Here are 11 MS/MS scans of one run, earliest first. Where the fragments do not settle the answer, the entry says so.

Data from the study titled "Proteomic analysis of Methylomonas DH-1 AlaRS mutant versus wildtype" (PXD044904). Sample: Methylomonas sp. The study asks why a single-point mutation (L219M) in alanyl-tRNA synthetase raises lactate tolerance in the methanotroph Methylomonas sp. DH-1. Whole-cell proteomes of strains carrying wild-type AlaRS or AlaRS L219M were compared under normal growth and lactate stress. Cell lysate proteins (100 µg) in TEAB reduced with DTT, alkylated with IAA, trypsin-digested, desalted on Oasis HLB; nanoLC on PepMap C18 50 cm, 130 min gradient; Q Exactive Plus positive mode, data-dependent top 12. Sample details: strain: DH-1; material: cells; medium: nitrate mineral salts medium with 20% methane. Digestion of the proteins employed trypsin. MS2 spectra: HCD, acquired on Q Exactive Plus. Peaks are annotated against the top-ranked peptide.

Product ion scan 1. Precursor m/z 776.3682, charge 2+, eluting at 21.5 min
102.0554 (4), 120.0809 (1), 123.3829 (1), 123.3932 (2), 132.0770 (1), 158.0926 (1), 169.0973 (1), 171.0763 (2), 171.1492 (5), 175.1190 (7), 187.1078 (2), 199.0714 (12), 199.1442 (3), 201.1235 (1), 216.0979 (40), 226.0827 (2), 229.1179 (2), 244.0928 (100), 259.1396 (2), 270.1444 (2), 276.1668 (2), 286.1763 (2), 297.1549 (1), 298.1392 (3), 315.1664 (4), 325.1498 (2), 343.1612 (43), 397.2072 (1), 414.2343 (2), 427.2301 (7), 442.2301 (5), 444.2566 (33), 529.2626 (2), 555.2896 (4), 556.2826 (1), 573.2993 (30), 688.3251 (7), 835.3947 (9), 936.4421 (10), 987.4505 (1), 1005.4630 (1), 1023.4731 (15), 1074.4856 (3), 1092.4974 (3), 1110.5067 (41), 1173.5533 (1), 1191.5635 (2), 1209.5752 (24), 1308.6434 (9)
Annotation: 175.1190 (y1), 276.1668 (y2), 444.2566 (y4), 573.2993 (y5), 688.3251 (y6), 835.3947 (y7), 936.4421 (y8), 1023.4731 (y9), 1110.5067 (y10), 1209.5752 (y11), 1308.6434 (y12), 244.0928 (b2), 343.1612 (b3), 442.2301 (b4), 529.2626 (b5), 158.0926 (y1-NH3), 259.1396 (y2-NH3), 427.2301 (y4-NH3), 555.2896 (y5-H2O), 1005.4630 (y9-H2O), 1092.4974 (y10-H2O), 1191.5635 (y11-H2O), 226.0827 (b2-H2O), 325.1498 (b3-H2O), 216.0979 (a2), 315.1664 (a3), 414.2343 (a4), 169.0973 (PA internal), 171.1492 (VV-CO internal), 187.1078 (VS internal), 199.1442 (VV internal), 201.1235 (EV-CO internal), 229.1179 (EV internal), 270.1444 (PAT internal), 286.1763 (VVS internal), 298.1392 (EPA internal), 102.0554 (imm. E), 120.0809 (imm. F)
Best candidate: [+57.0215]-GEVVSSTFDEPATR - 0.70

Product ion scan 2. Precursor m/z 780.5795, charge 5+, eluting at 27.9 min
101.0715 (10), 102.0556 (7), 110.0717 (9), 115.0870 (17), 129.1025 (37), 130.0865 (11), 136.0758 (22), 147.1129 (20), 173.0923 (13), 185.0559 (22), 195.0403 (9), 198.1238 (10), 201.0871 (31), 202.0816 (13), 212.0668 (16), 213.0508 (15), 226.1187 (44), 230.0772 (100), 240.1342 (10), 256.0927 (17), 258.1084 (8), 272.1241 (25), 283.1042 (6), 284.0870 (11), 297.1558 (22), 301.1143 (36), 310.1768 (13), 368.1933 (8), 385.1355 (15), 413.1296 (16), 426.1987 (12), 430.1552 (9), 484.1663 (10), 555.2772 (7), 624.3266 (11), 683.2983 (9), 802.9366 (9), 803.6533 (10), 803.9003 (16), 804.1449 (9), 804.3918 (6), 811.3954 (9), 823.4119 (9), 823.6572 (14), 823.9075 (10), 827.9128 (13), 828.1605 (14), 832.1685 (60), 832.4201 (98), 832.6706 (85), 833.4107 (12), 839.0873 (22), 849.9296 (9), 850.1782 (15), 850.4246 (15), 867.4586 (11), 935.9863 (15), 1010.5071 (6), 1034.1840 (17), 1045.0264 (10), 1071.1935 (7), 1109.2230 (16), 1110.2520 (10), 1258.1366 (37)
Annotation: 147.1129 (y1), 310.1768 (y2), 555.2772 (y5), 802.9366 (y14++), 867.4586 (y15++), 935.9863 (y16++), 624.3266 (y16+++), 1045.0264 (y18++), 1258.1366 (y22++), 839.0873 (y22+++), 1010.5071 (y26+++), 1034.1840 (y27+++), 1109.2230 (y29+++), 230.0772 (b2), 301.1143 (b3), 430.1552 (b4), 129.1025 (y1-H2O), 130.0865 (y1-NH3), 212.0668 (b2-H2O), 213.0508 (b2-NH3), 283.1042 (b3-H2O), 284.0870 (b3-NH3), 413.1296 (b4-NH3), 484.1663 (b5-NH3), 683.2983 (b13-NH3++), 202.0816 (a2), 240.1342 (AAP internal), 272.1241 (AEA internal), 297.1558 (APQ internal), 368.1933 (AAPQ internal), 426.1987 (PQAE internal), 101.0715 (imm. Q), 102.0556 (imm. E), 110.0717 (imm. H), 136.0758 (imm. Y)
Best candidate: DNAEAAPQAEQEKPSLESMHENVERPEVLLGSTYK at M+2 - 0.90
Theoretical neutral mass: 3895.8534 Da | Share of listed intensity explained: 50% | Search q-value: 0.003

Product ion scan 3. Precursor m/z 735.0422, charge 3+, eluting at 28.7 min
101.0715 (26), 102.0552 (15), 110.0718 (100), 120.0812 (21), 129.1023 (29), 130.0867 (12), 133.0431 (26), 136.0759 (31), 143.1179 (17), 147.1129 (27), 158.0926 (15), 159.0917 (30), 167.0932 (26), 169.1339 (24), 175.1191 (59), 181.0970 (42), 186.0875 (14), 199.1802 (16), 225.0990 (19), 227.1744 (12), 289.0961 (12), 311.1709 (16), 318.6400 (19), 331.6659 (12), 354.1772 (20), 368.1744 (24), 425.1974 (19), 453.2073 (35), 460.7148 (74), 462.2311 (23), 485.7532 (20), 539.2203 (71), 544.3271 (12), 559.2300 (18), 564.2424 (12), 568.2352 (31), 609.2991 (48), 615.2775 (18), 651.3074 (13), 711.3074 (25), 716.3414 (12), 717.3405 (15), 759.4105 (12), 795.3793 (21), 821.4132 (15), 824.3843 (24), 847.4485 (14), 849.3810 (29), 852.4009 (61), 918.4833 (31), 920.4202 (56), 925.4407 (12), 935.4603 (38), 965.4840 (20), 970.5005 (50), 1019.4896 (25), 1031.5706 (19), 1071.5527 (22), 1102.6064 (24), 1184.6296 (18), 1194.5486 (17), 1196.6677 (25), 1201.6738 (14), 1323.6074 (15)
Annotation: 147.1129 (y1), 544.3271 (y4), 970.5005 (y8), 485.7532 (y8++), 1071.5527 (y9), 1184.6296 (y10), 539.2203 (b4), 318.6400 (b5++), 368.1744 (b6++), 849.3810 (b7), 425.1974 (b7++), 920.4202 (b8), 460.7148 (b8++), 1019.4896 (b9), 129.1023 (y1-H2O), 130.0867 (y1-NH3), 167.0932 (a1), 311.1709 (PVN internal), 564.2424 (PEEAH internal), 711.3074 (PEEAHF internal), 101.0715 (imm. Q), 102.0552 (imm. E), 110.0718 (imm. H), 120.0812 (imm. F)
Best candidate: [+57.0215]-HTDQPVNAVLTPEEAHFIK - 0.40; or H[+57.0215]TDQPVNAVLTPEEAHFIK - 0.25; or HTD[+57.0215]QPVNAVLTPEEAHFIK - 0.05
The fragments leave the site open.

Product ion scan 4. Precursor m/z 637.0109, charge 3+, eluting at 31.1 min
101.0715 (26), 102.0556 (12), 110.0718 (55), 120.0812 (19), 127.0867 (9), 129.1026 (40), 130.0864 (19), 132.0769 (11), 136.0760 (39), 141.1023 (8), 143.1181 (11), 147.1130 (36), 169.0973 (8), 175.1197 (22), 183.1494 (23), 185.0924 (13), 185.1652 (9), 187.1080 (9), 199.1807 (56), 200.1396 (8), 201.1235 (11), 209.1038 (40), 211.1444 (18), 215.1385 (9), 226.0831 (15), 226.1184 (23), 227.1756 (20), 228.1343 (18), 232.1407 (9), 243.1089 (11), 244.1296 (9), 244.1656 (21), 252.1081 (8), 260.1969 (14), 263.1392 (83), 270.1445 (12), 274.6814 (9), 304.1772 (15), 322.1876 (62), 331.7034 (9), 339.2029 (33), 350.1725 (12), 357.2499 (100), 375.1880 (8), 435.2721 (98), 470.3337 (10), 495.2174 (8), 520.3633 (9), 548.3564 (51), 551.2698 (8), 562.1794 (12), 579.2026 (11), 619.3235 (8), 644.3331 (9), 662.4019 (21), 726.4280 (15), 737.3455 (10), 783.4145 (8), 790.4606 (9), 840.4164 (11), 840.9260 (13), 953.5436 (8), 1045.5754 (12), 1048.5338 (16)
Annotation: 147.1130 (y1), 260.1969 (y2), 357.2499 (y3), 470.3337 (y4), 1048.5338 (y9), 209.1038 (b2), 322.1876 (b3), 435.2721 (b4), 548.3564 (b5), 274.6814 (b5++), 662.4019 (b6), 331.7034 (b6++), 790.4606 (b7), 129.1026 (y1-H2O), 130.0864 (y1-NH3), 304.1772 (b3-H2O), 520.3633 (a5), 183.1494 (IP-CO internal), 199.1807 (IL-CO internal), 200.1396 (LN-CO internal), 211.1444 (IP internal), 227.1756 (IL internal), 228.1343 (LN internal), 243.1089 (NQ internal), 101.0715 (imm. Q), 102.0556 (imm. E), 110.0718 (imm. H), 136.0760 (imm. Y)
Best candidate: HAILLNQAN[+0.9840]GENYIPLK - 0.80; or HAILLNQANGEN[+0.9840]YIPLK - 0.10

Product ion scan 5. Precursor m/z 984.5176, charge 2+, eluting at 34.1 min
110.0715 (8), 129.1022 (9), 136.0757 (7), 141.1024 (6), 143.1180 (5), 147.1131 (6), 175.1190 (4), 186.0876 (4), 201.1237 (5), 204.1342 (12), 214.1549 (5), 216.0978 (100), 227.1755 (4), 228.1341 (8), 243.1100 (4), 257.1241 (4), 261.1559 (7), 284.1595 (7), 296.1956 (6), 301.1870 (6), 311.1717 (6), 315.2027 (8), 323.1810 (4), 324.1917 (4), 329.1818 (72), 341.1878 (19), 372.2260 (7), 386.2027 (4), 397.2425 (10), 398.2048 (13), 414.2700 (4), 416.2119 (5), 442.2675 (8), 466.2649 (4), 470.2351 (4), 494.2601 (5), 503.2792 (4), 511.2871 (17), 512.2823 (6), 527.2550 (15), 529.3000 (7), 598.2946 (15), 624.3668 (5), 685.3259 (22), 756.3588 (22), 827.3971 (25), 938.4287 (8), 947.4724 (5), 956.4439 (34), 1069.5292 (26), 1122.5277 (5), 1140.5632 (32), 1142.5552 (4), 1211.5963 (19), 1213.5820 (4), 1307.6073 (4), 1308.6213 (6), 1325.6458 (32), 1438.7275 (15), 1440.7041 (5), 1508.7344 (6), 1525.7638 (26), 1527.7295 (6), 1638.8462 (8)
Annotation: 147.1131 (y1), 204.1342 (y2), 470.2351 (y4), 527.2550 (y5), 598.2946 (y6), 685.3259 (y7), 756.3588 (y8), 827.3971 (y9), 956.4439 (y10), 1069.5292 (y11), 1140.5632 (y12), 1211.5963 (y13), 1325.6458 (y14), 1438.7275 (y15), 1525.7638 (y16), 1638.8462 (y17), 216.0978 (b2), 329.1818 (b3), 442.2675 (b4), 529.3000 (b5), 129.1022 (y1-H2O), 323.1810 (y3-H2O), 938.4287 (y10-H2O), 1308.6213 (y14-NH3), 1508.7344 (y16-NH3), 311.1717 (b3-H2O), 511.2871 (b5-H2O), 624.3668 (b6-H2O), 301.1870 (a3), 414.2700 (a4), 186.0876 (NA internal), 201.1237 (LS internal), 227.1755 (LL internal), 228.1341 (NL internal), 257.1241 (NAA internal), 386.2027 (SLNA internal), 110.0715 (imm. H)
Best candidate: TNLLSLNAAIEAASAGEHGK at M+1 - 0.99
Theoretical neutral mass: 1966.0120 Da | Share of listed intensity explained: 78% | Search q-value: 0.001

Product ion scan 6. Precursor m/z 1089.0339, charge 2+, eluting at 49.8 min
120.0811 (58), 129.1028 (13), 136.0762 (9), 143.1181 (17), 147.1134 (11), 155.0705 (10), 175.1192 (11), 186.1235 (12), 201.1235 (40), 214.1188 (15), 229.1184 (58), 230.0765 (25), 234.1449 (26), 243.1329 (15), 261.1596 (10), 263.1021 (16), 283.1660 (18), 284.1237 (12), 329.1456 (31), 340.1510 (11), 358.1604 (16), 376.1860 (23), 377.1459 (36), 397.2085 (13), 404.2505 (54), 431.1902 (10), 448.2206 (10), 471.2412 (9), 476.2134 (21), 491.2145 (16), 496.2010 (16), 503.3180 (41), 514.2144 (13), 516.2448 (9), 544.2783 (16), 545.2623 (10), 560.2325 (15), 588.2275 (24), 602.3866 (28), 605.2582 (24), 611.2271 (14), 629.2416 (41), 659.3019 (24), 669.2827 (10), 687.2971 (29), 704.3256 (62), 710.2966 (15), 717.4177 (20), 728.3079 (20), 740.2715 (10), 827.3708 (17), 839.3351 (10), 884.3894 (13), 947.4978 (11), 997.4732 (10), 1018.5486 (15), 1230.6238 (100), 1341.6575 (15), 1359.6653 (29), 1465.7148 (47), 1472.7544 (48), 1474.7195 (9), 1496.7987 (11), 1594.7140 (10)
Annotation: 147.1134 (y1), 947.4978 (y9), 1018.5486 (y10), 1230.6238 (y12), 1359.6653 (y13), 1472.7544 (y14), 229.1184 (b2), 376.1860 (b3), 491.2145 (b4), 605.2582 (b5), 704.3256 (b6), 129.1028 (y1-H2O), 1341.6575 (y13-H2O), 588.2275 (b5-NH3), 687.2971 (b6-NH3), 201.1235 (a2), 284.1237 (PDA internal), 329.1456 (DNV internal), 377.1459 (FDN internal), 476.2134 (FDNV internal), 120.0811 (imm. F)
Best candidate: DLFDNVIEPDASEDVVGLTK at M+1 - 0.99
Theoretical neutral mass: 2175.0583 Da | Share of listed intensity explained: 48% | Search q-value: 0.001

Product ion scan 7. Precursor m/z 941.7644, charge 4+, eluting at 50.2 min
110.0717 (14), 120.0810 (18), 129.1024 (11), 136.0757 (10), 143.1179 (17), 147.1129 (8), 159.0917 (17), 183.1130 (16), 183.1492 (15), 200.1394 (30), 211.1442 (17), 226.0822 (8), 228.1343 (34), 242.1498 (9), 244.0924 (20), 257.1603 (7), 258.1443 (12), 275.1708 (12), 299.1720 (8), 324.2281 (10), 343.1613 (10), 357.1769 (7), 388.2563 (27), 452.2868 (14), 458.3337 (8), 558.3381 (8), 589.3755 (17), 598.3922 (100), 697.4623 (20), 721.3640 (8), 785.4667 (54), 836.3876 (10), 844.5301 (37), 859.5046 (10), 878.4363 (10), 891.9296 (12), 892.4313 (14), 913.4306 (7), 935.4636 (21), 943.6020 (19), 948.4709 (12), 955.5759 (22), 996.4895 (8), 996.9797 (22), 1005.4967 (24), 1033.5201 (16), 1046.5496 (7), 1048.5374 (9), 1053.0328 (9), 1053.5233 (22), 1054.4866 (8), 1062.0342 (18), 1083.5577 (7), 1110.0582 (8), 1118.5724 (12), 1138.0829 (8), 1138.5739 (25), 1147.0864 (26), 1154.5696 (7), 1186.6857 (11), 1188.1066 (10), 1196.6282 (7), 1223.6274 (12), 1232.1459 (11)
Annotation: 147.1129 (y1), 275.1708 (y2), 388.2563 (y3), 598.3922 (y5), 697.4623 (y6), 844.5301 (y7), 943.6020 (y8), 1186.6857 (y10), 228.1343 (b2), 1005.4967 (b18++), 1062.0342 (b19++), 1118.5724 (b20++), 1147.0864 (b21++), 1196.6282 (b22++), 1232.1459 (b23++), 129.1024 (y1-H2O), 257.1603 (y2-H2O), 258.1443 (y2-NH3), 721.3640 (b6-NH3), 996.4895 (b18-H2O++), 996.9797 (b18-NH3++), 1053.0328 (b19-H2O++), 1053.5233 (b19-NH3++), 1110.0582 (b20-NH3++), 1138.0829 (b21-H2O++), 1138.5739 (b21-NH3++), 1188.1066 (b22-NH3++), 1223.6274 (b23-NH3++), 200.1394 (a2), 183.1492 (PI-CO internal), 211.1442 (PI internal), 226.0822 (NE-H2O internal), 242.1498 (LQ internal), 244.0924 (NE internal), 299.1720 (ALN internal), 324.2281 (PIL internal), 343.1613 (NEV internal), 357.1769 (LNE internal), 452.2868 (PILQ internal), 110.0717 (imm. H), 120.0810 (imm. F), 136.0757 (imm. Y)
Best candidate: QVPIYHSTYTGRPPDEPAILGVALNEVFVPILQK at M+2 - 0.90
Theoretical neutral mass: 3761.0192 Da | Share of listed intensity explained: 70% | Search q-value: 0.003

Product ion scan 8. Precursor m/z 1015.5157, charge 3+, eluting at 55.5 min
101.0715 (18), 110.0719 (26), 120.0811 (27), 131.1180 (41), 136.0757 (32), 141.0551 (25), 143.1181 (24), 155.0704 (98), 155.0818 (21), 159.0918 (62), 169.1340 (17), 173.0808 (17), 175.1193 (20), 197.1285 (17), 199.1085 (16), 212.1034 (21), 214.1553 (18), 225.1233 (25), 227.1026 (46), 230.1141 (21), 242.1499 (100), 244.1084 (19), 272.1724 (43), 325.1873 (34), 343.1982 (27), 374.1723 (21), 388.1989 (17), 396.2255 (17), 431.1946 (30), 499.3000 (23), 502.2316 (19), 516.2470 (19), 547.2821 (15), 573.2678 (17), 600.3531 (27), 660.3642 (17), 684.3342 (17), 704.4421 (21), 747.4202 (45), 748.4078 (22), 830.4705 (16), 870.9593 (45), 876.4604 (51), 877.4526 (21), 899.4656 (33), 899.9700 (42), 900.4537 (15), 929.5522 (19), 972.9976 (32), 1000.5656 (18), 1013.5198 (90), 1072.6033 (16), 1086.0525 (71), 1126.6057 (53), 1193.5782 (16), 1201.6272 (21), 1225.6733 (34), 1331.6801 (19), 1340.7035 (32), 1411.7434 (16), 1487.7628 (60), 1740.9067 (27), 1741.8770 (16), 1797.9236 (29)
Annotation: 175.1193 (y1), 272.1724 (y2), 499.3000 (y5), 600.3531 (y6), 747.4202 (y7), 876.4604 (y8), 1013.5198 (y9), 1126.6057 (y10), 1225.6733 (y11), 1340.7035 (y12), 1487.7628 (y13), 1740.9067 (y16), 870.9593 (y16++), 1797.9236 (y17), 899.4656 (y17++), 972.9976 (y18++), 1086.0525 (y20++), 242.1499 (b2), 343.1982 (b3), 225.1233 (b2-NH3), 325.1873 (b3-H2O), 396.2255 (b4-H2O), 214.1553 (a2), 155.0818 (GP internal), 199.1085 (TP internal), 212.1034 (GPG internal), 227.1026 (PE internal), 230.1141 (QT internal), 244.1084 (GW internal), 374.1723 (PEF internal), 431.1946 (PEFG internal), 516.2470 (PGVFD internal), 101.0715 (imm. Q), 110.0719 (imm. H), 120.0811 (imm. F), 159.0918 (imm. W), 899.9700 (y17++ iso1)
Best candidate: LQTAGWGGTPEFGPGVFDVIHEFTGGIPR at M+2 - 0.90
Theoretical neutral mass: 3041.5036 Da | Share of listed intensity explained: 69% | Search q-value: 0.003

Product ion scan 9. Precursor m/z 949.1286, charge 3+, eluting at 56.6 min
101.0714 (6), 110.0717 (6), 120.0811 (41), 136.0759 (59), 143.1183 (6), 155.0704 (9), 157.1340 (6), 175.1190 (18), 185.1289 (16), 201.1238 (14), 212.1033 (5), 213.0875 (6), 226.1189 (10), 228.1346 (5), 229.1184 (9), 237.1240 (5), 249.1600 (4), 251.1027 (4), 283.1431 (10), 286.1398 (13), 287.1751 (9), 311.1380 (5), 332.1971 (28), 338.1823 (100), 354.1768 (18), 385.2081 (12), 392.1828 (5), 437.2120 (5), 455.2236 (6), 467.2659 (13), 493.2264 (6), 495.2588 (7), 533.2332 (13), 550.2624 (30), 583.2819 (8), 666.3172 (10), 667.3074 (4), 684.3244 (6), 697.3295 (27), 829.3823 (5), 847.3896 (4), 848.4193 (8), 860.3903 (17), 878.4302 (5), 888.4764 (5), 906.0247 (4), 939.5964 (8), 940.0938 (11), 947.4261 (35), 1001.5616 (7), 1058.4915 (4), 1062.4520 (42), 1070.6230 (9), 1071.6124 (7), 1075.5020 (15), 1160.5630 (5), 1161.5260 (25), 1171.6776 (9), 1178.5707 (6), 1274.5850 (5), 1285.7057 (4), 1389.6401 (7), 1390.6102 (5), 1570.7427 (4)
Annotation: 175.1190 (y1), 338.1823 (y2), 550.2624 (y4), 697.3295 (y5), 860.3903 (y6), 947.4261 (y7), 1062.4520 (y8), 1161.5260 (y9), 1274.5850 (y10), 1389.6401 (y11), 185.1289 (b2), 332.1971 (b3), 495.2588 (b4), 848.4193 (b7), 1178.5707 (b10), 533.2332 (y4-NH3), 1160.5630 (b10-H2O), 157.1340 (a2), 467.2659 (a4), 201.1238 (LD-CO internal), 213.0875 (PD internal), 226.1189 (PQ internal), 229.1184 (LD internal), 251.1027 (SY internal), 283.1431 (FY-CO internal), 311.1380 (FY internal), 354.1768 (PQQ internal), 392.1828 (YLD internal), 455.2236 (PQQT internal), 493.2264 (TYLD internal), 583.2819 (PQQTQ internal), 101.0714 (imm. Q), 120.0811 (imm. F), 136.0759 (imm. Y)
Best candidate: LAFYPQQTQTYLDIVDSYFPDYR at M+2 - 0.99
Theoretical neutral mass: 2842.3490 Da | Share of listed intensity explained: 75% | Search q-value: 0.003

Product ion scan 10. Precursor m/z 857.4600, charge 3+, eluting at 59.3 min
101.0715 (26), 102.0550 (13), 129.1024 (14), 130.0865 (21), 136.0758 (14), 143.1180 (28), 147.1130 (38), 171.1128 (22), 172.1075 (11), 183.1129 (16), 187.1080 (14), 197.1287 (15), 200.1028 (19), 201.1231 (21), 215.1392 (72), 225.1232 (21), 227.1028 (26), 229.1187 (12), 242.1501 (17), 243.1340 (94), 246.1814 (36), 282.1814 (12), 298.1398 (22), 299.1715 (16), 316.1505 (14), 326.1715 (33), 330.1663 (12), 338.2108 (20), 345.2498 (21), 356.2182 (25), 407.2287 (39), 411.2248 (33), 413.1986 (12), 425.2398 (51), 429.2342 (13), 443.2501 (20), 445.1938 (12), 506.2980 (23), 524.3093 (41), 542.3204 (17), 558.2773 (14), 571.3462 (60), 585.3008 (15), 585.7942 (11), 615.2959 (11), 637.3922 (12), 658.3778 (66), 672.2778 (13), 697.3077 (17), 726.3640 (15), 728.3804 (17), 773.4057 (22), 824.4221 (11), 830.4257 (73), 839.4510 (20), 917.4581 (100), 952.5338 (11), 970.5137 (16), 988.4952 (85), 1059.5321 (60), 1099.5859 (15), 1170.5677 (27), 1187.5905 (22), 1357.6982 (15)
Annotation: 147.1130 (y1), 246.1814 (y2), 345.2498 (y3), 571.3462 (y5), 658.3778 (y6), 773.4057 (y7), 830.4257 (y8), 917.4581 (y9), 988.4952 (y10), 1059.5321 (y11), 1187.5905 (y12), 1357.6982 (y14), 243.1340 (b2), 356.2182 (b3), 443.2501 (b4), 542.3204 (b5), 1099.5859 (b10), 129.1024 (y1-H2O), 130.0865 (y1-NH3), 1170.5677 (y12-NH3), 225.1232 (b2-H2O), 338.2108 (b3-H2O), 425.2398 (b4-H2O), 524.3093 (b5-H2O), 637.3922 (b6-H2O), 839.4510 (b8-H2O), 952.5338 (b9-H2O), 102.0550 (a1), 215.1392 (a2), 143.1180 (LG-CO internal), 171.1128 (LG internal), 172.1075 (QA-CO internal), 183.1129 (LS-H2O internal), 187.1080 (SV internal), 200.1028 (QA internal), 201.1231 (LS internal), 227.1028 (PE internal), 229.1187 (LD internal), 242.1501 (IQ internal), 298.1398 (LDS-H2O internal), 299.1715 (GIQ internal), 316.1505 (LDS internal), 326.1715 (PEV internal), 330.1663 (SLE internal), 429.2342 (LDSL internal), 445.1938 (DSLE internal), 101.0715 (imm. Q)
Best candidate: ELLSVLDSLELGIQAASGDSPEVVK at M+1 - 0.99
Theoretical neutral mass: 2568.3534 Da | Share of listed intensity explained: 83% | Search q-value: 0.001

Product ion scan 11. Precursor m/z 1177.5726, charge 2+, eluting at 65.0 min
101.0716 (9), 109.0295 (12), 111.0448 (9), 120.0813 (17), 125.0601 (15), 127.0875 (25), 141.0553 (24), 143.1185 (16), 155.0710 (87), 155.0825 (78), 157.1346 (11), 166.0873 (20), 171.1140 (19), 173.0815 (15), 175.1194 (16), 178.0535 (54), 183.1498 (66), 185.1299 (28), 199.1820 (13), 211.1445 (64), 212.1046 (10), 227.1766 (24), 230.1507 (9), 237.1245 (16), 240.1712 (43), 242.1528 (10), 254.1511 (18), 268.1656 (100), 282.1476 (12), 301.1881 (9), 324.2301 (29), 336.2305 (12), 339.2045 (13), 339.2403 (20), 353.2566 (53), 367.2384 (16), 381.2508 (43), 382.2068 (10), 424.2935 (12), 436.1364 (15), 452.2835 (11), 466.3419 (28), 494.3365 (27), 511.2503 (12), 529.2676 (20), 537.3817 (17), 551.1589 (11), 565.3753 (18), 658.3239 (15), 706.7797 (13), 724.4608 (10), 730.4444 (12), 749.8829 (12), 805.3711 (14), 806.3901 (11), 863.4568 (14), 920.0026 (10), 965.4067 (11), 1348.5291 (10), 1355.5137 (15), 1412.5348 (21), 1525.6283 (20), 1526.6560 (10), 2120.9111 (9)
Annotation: 166.0873 (y1), 237.1245 (y2), 730.4444 (y7), 171.1140 (b2), 242.1528 (b3), 529.2676 (b6), 805.3711 (b8), 965.4067 (b9), 1355.5137 (b12), 1412.5348 (b13), 1525.6283 (b14), 382.2068 (b5-H2O), 511.2503 (b6-H2O), 658.3239 (b7-H2O), 143.1185 (a2), 101.0716 (imm. Q), 120.0813 (imm. F)
Best candidate: AVAGTEFEC[+57.0215]M[+15.9949]QDGLVGPLILAF - 0.99
Theoretical neutral mass: 2353.1334 Da | Share of listed intensity explained: 18% | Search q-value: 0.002